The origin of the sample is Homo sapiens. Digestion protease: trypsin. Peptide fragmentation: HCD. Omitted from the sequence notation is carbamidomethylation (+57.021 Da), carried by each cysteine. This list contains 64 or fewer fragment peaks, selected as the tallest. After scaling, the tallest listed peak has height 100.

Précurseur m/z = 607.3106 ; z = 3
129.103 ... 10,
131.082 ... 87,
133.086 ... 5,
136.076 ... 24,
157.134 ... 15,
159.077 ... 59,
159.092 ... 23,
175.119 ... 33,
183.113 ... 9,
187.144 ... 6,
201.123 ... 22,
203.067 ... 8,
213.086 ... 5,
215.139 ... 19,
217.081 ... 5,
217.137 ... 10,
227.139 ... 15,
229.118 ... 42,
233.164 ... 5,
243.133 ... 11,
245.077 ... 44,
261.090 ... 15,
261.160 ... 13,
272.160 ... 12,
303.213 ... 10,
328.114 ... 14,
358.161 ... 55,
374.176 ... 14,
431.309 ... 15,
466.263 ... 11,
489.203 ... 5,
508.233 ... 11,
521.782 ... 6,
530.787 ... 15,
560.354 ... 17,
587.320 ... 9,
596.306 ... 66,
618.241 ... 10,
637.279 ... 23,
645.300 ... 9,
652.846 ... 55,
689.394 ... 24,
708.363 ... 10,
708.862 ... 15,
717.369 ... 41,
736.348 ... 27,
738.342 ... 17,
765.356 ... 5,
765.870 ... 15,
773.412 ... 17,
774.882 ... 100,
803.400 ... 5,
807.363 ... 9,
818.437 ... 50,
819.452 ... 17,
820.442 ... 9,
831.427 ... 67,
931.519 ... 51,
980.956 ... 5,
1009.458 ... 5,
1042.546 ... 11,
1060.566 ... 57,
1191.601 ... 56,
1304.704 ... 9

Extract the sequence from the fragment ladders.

With m/z 607.3106 and charge 3+, the precursor has a neutral mass of 1818.910 Da.

y ions in order from the C-terminus, measured from water plus a proton (19.018):
y1 175.119: +156.101 = R
y2 303.213: +128.094 = K
y3 431.309: +128.096 = K
y4 560.354: +129.045 = E
y5 689.394: +129.040 = E
y6 818.437: +129.043 = E
y7 931.519: +113.082 = L/I
y8 1060.566: +129.047 = E
y9 1191.601: +131.035 = M
Gap between the last y ion and the whole peptide (MH+): 628.32 = a gap of unknown composition

In the b series, reading runs from the N-terminus and begins at a proton (1.007):
b2 159.077: +158.070 = a gap that fits A + S, or G + T (order open)
b3 272.160: +113.083 = L/I

b 272.160 plus y 1191.601 differs from the neutral mass plus two protons by 357.16 = a gap of unknown composition

These singly charged ions give only part of the sequence: <gap 158.070>L<gap 357.16>MELEEEKKR. Any L could be I.

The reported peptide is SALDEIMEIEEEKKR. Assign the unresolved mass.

- SA: calculated 158.069, observed 158.070
- DEI: calculated 357.154, observed 357.16
Whole peptide: calculated 1818.903 Da, measured 1818.910.

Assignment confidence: 0.99
Marked peaks: y1 175.119 | y2 303.213 | y3 431.309 | y4 560.354 | y5 689.394 | y6 818.437 | y7 931.519 | y7++ 466.263 | y8 1060.566 | y8++ 530.787 | y9 1191.601 | y9++ 596.306 | y10++ 652.846 | y11++ 717.369 | y12++ 774.882 | y13++ 831.427 | b2 159.077 | b3 272.160 | y8-H2O 1042.546 | y8-H2O++ 521.782 | y11-H2O++ 708.363 | y11-NH3++ 708.862 | y12-H2O++ 765.870 | a2 131.082 | internal LD-CO 201.123 | internal EI-CO 215.139 | internal DE-CO 217.081 | internal LD 229.118 | internal EI 243.133 | internal DE 245.077 | internal ME 261.090 | internal LDE 358.161 | internal EIM 374.176 | internal DEIM 489.203